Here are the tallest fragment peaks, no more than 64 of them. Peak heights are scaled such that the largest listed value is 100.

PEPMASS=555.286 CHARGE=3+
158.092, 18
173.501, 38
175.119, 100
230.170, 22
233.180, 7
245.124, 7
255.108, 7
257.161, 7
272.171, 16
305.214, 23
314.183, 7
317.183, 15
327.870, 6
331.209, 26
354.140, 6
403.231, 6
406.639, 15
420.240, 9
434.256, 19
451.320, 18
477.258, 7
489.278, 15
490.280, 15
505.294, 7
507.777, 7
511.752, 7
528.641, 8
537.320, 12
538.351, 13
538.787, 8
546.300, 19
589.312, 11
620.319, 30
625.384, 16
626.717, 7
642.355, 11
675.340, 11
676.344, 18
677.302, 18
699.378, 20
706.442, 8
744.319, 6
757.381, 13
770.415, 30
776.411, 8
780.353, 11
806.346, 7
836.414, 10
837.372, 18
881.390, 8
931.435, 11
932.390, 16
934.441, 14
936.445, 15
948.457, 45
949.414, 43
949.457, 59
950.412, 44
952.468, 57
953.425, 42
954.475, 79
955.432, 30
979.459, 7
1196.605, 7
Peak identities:
175.119  y1+ +R
642.355  y5+
699.378  y6+ +G
770.415  y7+ +A
434.256  b1+ +[TMTpro]-E
505.294  b2+ +A
620.319  b3+ +D
757.381  b4+ +H
511.752  b7++ +HAG
158.092  y1-NH3+
305.214  intact tag
First choice: [TMTpro]-EADHHAGPELQR
Chance of being right: 99%
Chemical formula: C64[13C]7H111N21[15N]2O23; Calculated mass: 1662.8399 Da; Explained intensity: 23%; Backbone bonds with an ion: 8 of 11; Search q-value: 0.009; Observed mass: 1662.836 Da

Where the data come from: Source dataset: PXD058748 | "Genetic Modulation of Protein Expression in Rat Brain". Origin (species): Rattus norvegicus. Conditions of this sample: material: whole brain. The enzyme used for digestion was trypsin. Fragmentation: HCD; instrument: Orbitrap Fusion.